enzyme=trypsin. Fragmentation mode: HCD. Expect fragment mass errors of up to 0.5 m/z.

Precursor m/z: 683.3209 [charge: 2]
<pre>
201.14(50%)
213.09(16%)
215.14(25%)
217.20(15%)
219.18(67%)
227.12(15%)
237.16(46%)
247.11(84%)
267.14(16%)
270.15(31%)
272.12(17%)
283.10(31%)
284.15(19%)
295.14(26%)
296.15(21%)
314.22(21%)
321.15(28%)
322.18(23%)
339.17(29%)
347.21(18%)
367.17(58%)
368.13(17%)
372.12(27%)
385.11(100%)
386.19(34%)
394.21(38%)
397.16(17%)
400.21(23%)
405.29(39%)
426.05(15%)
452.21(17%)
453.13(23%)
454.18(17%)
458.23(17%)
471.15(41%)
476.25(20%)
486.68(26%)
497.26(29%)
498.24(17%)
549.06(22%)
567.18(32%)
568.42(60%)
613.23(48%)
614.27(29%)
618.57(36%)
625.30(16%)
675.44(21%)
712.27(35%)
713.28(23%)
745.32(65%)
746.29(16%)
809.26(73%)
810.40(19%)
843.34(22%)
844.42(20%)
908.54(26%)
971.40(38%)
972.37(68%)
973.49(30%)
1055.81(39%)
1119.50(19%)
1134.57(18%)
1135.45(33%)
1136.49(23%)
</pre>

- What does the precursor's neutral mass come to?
  1364.627 Da, from (m/z − 1.00728) × 2.

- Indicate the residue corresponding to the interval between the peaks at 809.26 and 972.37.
  The observed gap, 163.11, agrees with the residue mass of tyrosine (Y), 163.06.

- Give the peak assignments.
  712.27 y5
809.26 y6 +P
405.29 y6++
972.37 y7 +Y
486.68 y7++
1119.50 y8 +F
247.11 b2 +FV
394.21 b3 +F
219.18 a2
810.40 y6 isotope
973.49 y7 isotope

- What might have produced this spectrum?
  FVFYPFNEM[Oxidation]R
Match probability: 0.98

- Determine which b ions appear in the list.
  b2 and b3.

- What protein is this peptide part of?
  Signal peptidase I S (sipS, P28628), residues 172 to 181.

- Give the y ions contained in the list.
  y5, y6, y7 and y8.